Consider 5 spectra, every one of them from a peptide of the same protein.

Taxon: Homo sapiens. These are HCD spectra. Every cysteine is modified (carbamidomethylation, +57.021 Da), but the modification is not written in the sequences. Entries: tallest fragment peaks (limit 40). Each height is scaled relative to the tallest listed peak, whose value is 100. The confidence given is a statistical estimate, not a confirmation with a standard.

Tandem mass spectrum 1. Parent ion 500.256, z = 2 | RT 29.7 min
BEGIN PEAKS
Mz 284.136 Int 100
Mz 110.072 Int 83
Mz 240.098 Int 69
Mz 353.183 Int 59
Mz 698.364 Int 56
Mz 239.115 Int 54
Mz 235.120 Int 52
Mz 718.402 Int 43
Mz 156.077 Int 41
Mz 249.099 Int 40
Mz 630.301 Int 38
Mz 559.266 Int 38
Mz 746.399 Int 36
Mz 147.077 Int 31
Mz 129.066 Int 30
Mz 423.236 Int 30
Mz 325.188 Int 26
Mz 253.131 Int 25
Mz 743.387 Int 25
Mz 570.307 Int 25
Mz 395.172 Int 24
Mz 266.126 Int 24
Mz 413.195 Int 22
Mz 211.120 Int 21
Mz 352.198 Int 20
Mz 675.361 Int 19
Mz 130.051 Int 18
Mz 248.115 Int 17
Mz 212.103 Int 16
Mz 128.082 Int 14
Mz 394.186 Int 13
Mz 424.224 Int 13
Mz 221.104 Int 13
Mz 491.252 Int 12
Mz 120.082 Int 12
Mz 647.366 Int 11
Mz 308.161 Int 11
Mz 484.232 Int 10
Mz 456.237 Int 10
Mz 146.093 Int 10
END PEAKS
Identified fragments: y1 = 147.077, y2 = 284.136, y4 = 559.266, y5 = 630.301, y6 = 743.387, y1-H2O = 129.066, y1-NH3 = 130.051, y2-H2O = 266.126, y3-H2O = 394.186, y3-NH3 = 395.172, b2-H2O = 239.115, b2-NH3 = 240.098, b3-H2O = 352.198, b3-NH3 = 353.183, b4-H2O = 423.236, b4-NH3 = 424.224, b5-H2O = 570.307, b6-H2O = 698.364, precursor-H2O++ = 491.252, internal-FQH = 413.195, internal-AFQH = 484.232, immonium H = 110.072, immonium F = 120.082
Call: QQLAFQHQ
Confidence: secure, 99%

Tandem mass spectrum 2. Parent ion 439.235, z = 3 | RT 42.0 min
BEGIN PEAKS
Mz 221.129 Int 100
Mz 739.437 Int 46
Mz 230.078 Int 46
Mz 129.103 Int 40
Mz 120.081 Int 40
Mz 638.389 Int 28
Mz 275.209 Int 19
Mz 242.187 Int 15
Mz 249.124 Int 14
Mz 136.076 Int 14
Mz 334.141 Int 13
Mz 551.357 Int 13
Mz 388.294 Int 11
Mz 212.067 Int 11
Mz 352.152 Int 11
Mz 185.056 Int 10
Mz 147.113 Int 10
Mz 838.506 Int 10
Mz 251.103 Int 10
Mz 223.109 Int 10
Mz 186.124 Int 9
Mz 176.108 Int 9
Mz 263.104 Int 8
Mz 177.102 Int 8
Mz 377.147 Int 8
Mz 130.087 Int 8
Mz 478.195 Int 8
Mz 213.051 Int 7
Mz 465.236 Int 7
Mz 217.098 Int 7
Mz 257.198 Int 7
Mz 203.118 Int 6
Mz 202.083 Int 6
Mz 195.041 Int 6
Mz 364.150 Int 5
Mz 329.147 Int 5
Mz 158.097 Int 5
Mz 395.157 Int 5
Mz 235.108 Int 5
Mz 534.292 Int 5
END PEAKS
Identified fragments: y1 = 147.113, y2 = 275.209, y3 = 388.294, y4 = 551.357, y5 = 638.389, y6 = 739.437, y7 = 838.506, y9++ = 534.292, b2 = 249.124, b3 = 364.150, b4 = 478.195, y1-H2O = 129.103, y1-NH3 = 130.087, y2-H2O = 257.198, a2 = 221.129, internal-DN-CO = 202.083, internal-SY-CO = 223.109, internal-DN = 230.078, internal-FD-CO = 235.108, internal-LK = 242.187, internal-SY = 251.103, internal-FD = 263.104, internal-DNV = 329.147, internal-TSY-H2O = 334.141, internal-TSY = 352.152, internal-FDN = 377.147, internal-TSYL = 465.236, immonium F = 120.081, immonium Y = 136.076
Call: TFDNVTSYLKK
Confidence: secure, 99%

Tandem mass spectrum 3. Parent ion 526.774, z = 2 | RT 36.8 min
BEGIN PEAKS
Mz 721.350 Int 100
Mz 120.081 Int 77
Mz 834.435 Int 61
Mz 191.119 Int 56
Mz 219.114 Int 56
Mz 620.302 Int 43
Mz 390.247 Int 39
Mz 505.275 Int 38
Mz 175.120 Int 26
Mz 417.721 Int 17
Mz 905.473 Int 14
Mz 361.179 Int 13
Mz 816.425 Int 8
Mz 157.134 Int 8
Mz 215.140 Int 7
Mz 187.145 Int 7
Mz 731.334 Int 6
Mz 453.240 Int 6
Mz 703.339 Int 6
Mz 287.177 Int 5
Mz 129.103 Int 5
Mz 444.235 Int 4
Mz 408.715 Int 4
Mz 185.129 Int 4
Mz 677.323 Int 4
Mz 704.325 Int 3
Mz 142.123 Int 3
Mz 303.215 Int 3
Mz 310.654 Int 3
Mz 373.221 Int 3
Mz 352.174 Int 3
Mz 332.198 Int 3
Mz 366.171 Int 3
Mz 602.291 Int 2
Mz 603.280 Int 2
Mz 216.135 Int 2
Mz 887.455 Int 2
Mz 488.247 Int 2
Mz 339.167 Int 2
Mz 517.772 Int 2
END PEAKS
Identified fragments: y1 = 175.120, y2 = 303.215, y3 = 390.247, y4 = 505.275, y5 = 620.302, y5++ = 310.654, y6 = 721.350, y6++ = 361.179, y7 = 834.435, y7++ = 417.721, y8 = 905.473, y8++ = 453.240, b2 = 219.114, b3 = 332.198, y3-NH3 = 373.221, y4-NH3 = 488.247, y5-H2O = 602.291, y5-NH3 = 603.280, y6-H2O = 703.339, y6-NH3 = 704.325, y6-H2O++ = 352.174, y7-H2O = 816.425, y7-H2O++ = 408.715, y8-H2O = 887.455, y8-H2O++ = 444.235, a2 = 191.119, precursor-H2O++ = 517.772, internal-AL-CO = 157.134, internal-AL = 185.129, internal-LT-CO = 187.145, internal-LT = 215.140, internal-SK = 216.135, immonium F = 120.081
Call: FALTDDSKR
Confidence: secure, 99%

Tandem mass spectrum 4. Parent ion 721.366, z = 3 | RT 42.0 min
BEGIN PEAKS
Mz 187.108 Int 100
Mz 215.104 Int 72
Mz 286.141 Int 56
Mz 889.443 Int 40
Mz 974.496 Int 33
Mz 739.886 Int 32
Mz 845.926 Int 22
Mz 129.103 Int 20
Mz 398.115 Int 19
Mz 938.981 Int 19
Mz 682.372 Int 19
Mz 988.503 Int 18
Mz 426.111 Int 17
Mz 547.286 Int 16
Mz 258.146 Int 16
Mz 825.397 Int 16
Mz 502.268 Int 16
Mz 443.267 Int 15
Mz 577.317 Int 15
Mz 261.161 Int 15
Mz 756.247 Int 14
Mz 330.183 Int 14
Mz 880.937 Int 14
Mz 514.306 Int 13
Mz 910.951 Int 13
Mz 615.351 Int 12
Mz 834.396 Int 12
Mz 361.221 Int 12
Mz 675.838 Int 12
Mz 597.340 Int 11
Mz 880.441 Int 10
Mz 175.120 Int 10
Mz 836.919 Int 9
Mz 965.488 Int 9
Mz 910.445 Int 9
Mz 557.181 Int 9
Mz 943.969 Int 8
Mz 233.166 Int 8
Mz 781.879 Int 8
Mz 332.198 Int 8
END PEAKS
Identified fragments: y4 = 547.286, y7 = 834.396, y11++ = 682.372, y12++ = 739.886, y14++ = 845.926, y15++ = 889.443, y16++ = 938.981, y17++ = 974.496, b2 = 215.104, b3 = 286.141, b17++ = 943.969, y1-H2O = 129.103, y14-H2O++ = 836.919, y15-H2O++ = 880.441, y15-NH3++ = 880.937, y17-H2O++ = 965.488, a2 = 187.108, a3 = 258.146, internal-FI-CO = 233.166, internal-FI = 261.161
Call: DVAVSPDDRFILTADRDEK
Confidence: secure, 99%

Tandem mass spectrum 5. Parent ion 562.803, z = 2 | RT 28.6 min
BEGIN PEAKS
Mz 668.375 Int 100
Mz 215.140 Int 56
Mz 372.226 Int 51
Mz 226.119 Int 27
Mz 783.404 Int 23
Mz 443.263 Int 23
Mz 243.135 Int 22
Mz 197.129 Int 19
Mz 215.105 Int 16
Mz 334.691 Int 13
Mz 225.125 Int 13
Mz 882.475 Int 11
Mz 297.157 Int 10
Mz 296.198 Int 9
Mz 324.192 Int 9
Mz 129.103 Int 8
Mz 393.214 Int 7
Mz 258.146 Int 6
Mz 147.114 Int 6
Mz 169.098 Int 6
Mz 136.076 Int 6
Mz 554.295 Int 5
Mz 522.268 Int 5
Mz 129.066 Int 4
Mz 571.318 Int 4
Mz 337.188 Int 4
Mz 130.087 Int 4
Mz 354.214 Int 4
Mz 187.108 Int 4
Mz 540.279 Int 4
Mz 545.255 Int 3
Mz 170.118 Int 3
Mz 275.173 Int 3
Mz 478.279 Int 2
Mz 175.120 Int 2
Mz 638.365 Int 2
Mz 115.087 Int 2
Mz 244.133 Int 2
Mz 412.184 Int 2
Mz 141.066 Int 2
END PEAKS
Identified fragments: y1 = 147.114, y2 = 275.173, y3 = 372.226, y4 = 443.263, y5 = 571.318, y6 = 668.375, y6++ = 334.691, y7 = 783.404, y8 = 882.475, b2 = 243.135, y1-H2O = 129.103, y1-NH3 = 130.087, y2-NH3 = 258.146, y3-H2O = 354.214, b2-H2O = 225.125, b3-H2O = 324.192, a2 = 215.140, precursor-NH3++ = 554.295, internal-AP = 169.098, internal-VD-CO = 187.108, internal-VD = 215.105, internal-PQ = 226.119, internal-PQA = 297.157, internal-DPQA = 412.184, internal-PQAPQ = 522.268
Call: ELVDPQAPQK
Confidence: secure, 99%

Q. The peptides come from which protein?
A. tRNA (guanine-N(7)-)-methyltransferase non-catalytic subunit WDR4 (WDR4, P57081).

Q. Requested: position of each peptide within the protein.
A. FALTDDSKR (76-84), DVAVSPDDRFILTADRDEK (150-168), ELVDPQAPQK (234-243), QQLAFQHQ (284-291), TFDNVTSYLKK (364-374).

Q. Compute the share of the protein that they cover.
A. The protein has 412 residues and they cover 57 of them (14%).